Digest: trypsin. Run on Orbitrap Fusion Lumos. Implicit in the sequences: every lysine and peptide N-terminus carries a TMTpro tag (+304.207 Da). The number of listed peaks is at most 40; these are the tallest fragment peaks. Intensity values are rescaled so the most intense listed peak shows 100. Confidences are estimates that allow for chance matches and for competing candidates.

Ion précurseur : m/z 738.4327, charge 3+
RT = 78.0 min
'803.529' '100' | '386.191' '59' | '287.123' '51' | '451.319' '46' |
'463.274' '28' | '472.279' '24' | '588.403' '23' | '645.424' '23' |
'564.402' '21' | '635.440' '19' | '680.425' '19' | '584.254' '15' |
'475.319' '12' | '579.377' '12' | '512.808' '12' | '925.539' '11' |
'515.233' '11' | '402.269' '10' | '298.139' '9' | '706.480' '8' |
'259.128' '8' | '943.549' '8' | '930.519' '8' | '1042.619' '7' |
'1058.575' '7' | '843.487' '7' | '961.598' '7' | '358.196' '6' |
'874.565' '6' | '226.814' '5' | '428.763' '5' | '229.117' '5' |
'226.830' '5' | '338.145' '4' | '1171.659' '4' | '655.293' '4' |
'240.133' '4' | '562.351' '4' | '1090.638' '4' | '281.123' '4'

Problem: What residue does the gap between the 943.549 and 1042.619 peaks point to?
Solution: Delta = 99.070; match: valine (V) (residue mass 99.068).

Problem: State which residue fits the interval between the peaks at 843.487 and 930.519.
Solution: The observed gap, 87.032, agrees with the residue mass of serine (S), 87.032.

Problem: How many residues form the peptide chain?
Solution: 16 amino acid residues.

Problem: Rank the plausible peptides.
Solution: GILGPNSVLGASYTQK - 99%

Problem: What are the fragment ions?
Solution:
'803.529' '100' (none) | '386.191' '59' (none) | '287.123' '51' (none) | '451.319' '46' (y1) |
'463.274' '28' (none) | '472.279' '24' (none) | '588.403' '23' (b3) | '645.424' '23' (b4) |
'564.402' '21' (none) | '635.440' '19' (none) | '680.425' '19' (y3) | '584.254' '15' (none) |
'475.319' '12' (b2) | '579.377' '12' (y2) | '512.808' '12' (none) | '925.539' '11' (b7-H2O) |
'515.233' '11' (none) | '402.269' '10' (none) | '298.139' '9' (none) | '706.480' '8' (none) |
'259.128' '8' (none) | '943.549' '8' (b7) | '930.519' '8' (y5) | '1042.619' '7' (b8) |
'1058.575' '7' (y7) | '843.487' '7' (y4) | '961.598' '7' (none) | '358.196' '6' (none) |
'874.565' '6' (none) | '226.814' '5' (none) | '428.763' '5' (none) | '229.117' '5' (none) |
'226.830' '5' (none) | '338.145' '4' (none) | '1171.659' '4' (y8) | '655.293' '4' (none) |
'240.133' '4' (none) | '562.351' '4' (y2-NH3) | '1090.638' '4' (none) | '281.123' '4' (none)

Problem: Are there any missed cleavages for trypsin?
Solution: It has none.

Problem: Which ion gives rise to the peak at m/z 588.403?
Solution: That's b3 at m/z 588.403, in other words the first 3 residues (GIL), charge 1+.

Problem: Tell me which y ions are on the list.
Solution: y1, y2, y3, y4, y5, y7 and y8.

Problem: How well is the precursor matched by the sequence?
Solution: The calculated m/z is 738.4310, so the error is +2.3 ppm.